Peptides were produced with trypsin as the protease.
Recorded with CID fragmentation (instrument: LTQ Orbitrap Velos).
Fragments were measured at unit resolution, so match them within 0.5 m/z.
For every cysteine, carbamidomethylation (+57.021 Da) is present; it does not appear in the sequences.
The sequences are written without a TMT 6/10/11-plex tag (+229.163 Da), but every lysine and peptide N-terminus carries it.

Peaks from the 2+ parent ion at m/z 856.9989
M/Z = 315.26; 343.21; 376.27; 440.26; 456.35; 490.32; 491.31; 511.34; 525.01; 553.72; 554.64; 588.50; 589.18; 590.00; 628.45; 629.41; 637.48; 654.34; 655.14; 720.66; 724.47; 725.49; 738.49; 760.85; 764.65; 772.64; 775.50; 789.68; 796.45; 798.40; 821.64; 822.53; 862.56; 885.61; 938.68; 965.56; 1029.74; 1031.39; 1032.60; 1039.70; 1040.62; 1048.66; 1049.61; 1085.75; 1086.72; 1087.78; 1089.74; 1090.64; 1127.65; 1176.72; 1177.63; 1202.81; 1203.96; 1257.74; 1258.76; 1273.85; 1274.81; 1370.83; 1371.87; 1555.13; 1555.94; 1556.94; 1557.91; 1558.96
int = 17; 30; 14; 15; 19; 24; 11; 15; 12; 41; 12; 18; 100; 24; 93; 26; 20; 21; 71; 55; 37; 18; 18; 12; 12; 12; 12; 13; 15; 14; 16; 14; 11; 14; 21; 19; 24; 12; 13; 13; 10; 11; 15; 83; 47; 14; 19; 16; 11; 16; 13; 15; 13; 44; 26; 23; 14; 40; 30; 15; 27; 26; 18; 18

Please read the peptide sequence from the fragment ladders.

Charge 2+ and m/z 856.9989 put the neutral mass of the precursor at 1711.983 Da.

From a start of water plus a proton (19.018), the y ions read from the C-terminal end:
y 440.26: +421.24 = an open gap
y 511.34: +71.08 = A
y 738.49: +227.15 = a gap (could be A + R, or L/I + N, or Q + V, in either order)
y 938.68: +200.19 = a gap (could be A + E, or L/I + S, or T + V, in either order)
y 1085.75: +147.07 = F
y 1257.74: +171.99 = a gap (could be A + T, or D + G, in either order)
y 1370.83: +113.09 = L/I
Remaining mass between the last y ion and MH+: 342.16 = L/I with the terminal +229.16

b-ion ladder, read starting at the N-terminus, from a single proton (1.007):
b2 456.35: +455.34 = a gap (could be E + P, or L/I + L/I, after taking off the terminal +229.16, in either order)
b4 628.45: +172.10 = a gap (could be A + T, or D + G, in either order)
b5 775.50: +147.05 = F
b6 862.56: +87.06 = S
b8 1032.60: +170.04 = a gap (could be A + V, or G + L/I, in either order)
b9 1089.74: +57.14 = G
b10 1202.81: +113.07 = L/I
b11 1273.85: +71.04 = A
Step from the final b ion to the whole peptide (MH+ - H2O): 421.13 = an open gap

Across the two ladders, b 862.56 to the complement of y 738.49: 112.95 = L/I
Across the two ladders, b 1032.60 to the complement of y 738.49: 57.09 = G

These steps get as far as LL[172.10 Da]FSLGGLA[421.24 Da], leaving the gaps open. I and L are not distinguished.

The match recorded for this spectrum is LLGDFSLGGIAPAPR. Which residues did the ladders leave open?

GD accounts for the 172.10 gap (calc. 172.048).
PAPR accounts for the 421.24 gap (calc. 421.244).
Whole peptide: calculated 1711.982 Da, measured 1711.983.

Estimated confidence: firm, 99%
Peaks accounted for: 315.26 -> a1; 343.21 -> y3 or b1; 440.26 -> y4; 456.35 -> b2; 511.34 -> y5; 628.45 -> b4; 629.41 -> b4+i; 738.49 -> y8; 775.50 -> b5; 862.56 -> b6; 938.68 -> y10; 1032.60 -> b8; 1085.75 -> y11; 1086.72 -> y11+i; 1089.74 -> b9; 1090.64 -> b9+i; 1202.81 -> b10; 1203.96 -> b10+i; 1257.74 -> y13; 1258.76 -> y13+i; 1273.85 -> b11; 1274.81 -> b11+i; 1370.83 -> y14; 1371.87 -> y14+i